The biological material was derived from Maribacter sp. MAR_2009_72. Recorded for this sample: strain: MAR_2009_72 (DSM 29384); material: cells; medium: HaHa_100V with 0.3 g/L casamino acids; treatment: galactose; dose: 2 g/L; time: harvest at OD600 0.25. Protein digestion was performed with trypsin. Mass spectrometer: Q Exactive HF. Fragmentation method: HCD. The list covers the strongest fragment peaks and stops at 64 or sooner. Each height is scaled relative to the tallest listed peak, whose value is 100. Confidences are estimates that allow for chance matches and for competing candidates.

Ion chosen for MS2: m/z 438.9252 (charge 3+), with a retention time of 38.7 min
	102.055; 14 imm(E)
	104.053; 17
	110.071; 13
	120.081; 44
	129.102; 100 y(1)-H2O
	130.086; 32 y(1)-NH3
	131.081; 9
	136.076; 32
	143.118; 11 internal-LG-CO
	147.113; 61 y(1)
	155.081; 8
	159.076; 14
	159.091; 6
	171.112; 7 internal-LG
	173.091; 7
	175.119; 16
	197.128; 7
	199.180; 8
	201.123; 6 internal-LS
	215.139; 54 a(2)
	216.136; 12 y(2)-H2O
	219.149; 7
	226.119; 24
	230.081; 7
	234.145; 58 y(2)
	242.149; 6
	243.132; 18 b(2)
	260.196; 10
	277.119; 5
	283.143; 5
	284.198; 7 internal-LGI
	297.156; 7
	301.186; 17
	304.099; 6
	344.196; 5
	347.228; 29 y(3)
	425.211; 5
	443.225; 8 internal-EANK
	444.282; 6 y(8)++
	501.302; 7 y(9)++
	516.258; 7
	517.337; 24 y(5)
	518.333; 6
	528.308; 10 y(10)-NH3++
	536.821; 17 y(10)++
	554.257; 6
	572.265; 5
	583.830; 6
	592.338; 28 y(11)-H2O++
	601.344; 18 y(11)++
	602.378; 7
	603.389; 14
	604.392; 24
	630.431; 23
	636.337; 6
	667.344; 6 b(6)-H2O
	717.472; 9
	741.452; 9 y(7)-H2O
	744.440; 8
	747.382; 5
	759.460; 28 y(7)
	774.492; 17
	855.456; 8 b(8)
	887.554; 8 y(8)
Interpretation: IEANKELGILSK (prob. 99%)
Mods: none; Formula: C58H103N15O19; Calculated mass: 1313.7555 Da; Precursor error: -1.3 ppm; Intensity explained: 58%; Bond coverage: 10 of 11; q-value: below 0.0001; Observed mass: 1313.754 Da